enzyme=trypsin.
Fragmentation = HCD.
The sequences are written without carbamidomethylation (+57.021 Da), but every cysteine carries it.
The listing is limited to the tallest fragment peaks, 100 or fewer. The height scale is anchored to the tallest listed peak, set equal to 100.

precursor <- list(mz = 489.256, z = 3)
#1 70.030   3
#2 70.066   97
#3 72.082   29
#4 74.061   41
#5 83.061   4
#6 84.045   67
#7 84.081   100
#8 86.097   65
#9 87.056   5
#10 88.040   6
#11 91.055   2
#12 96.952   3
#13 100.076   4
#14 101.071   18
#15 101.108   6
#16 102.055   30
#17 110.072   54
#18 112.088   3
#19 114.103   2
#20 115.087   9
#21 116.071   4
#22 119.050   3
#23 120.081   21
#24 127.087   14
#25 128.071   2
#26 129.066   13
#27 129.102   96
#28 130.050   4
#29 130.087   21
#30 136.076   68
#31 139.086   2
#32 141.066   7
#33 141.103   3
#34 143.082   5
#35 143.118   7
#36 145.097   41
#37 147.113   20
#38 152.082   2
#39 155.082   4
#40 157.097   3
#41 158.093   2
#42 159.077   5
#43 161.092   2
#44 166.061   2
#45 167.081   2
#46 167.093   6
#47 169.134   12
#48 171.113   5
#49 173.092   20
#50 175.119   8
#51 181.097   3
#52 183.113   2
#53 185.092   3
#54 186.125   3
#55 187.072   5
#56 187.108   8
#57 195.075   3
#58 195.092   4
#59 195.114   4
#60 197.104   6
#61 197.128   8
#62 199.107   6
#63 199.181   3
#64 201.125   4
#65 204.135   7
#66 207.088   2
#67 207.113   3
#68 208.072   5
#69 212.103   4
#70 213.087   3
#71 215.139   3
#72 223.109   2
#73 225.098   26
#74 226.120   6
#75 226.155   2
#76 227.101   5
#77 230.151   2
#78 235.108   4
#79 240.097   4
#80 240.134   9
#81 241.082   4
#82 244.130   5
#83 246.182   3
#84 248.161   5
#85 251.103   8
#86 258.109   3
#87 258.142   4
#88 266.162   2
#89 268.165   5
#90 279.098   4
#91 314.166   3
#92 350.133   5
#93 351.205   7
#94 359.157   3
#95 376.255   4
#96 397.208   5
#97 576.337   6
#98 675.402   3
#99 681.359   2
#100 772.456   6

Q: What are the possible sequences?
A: TAADYATPVAEKTK (high, 99%)

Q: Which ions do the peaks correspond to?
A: 70.066 imm. P | 72.082 imm. V | 74.061 y(1)²⁺ | 84.045 imm. E-H2O | 84.081 imm. K-NH3 | 88.040 imm. D | 101.108 imm. K | 102.055 imm. E | 116.071 y(2)-NH3²⁺ | 129.102 y(1)-H2O | 130.087 y(1)-NH3 | 136.076 imm. Y | 145.097 a(2) | 147.113 y(1) | 155.082 b(2)-H2O | 173.092 b(2) | 226.120 b(3)-H2O | 230.151 y(2)-H2O | 244.130 b(3) | 248.161 y(2) | 258.109 internal AAD | 268.165 internal PVA | 350.133 internal ADY | 359.157 b(4) | 376.255 y(3) | 397.208 internal PVAE | 576.337 y(5) | 675.402 y(6) | 772.456 y(7)

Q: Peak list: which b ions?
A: b2, b3 and b4.

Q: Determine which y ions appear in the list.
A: y1, y2, y3, y5, y6 and y7.

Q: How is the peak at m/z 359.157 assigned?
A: m/z 359.157 is labelled b(4), which refers to the first 4 residues (TAAD), charge 1+.

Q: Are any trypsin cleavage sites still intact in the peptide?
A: 1, namely after K12.